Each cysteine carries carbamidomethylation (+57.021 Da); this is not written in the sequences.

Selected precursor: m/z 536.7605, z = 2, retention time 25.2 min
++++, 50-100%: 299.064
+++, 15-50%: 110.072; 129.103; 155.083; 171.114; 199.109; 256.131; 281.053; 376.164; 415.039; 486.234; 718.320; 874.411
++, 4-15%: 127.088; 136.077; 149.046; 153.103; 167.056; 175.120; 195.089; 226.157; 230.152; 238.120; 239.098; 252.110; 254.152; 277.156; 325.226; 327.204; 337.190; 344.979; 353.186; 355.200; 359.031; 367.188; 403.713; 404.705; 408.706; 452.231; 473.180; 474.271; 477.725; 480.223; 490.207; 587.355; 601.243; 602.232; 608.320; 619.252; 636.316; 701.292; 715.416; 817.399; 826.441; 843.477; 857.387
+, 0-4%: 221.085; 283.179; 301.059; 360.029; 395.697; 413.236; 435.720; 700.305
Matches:
* TPGVVENHGY (near certain)
Modified residues: none
Precursor mass error: +7.4 ppm
Peak identities: 376.164 (y3), 490.207 (y4), 619.252 (y5), 718.320 (y6), 874.411 (y8), 486.234 (y9^2+), 199.109 (b2), 256.131 (b3), 355.200 (b4), 473.180 (y4-17), 601.243 (y5-18), 700.305 (y6-18), 701.292 (y6-17), 857.387 (y8-17), 477.725 (y9-17^2+), 238.120 (b3-18), 337.190 (b4-18), 408.706 (b8-18^2+), 171.114 (a2), 327.204 (a4), 254.152 (int. PGV), 480.223 (int. VENH), 110.072 (immonium H), 136.077 (immonium Y)

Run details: In terms of species, the sample is from Homo sapiens. The spectra were recorded with HCD fragmentation.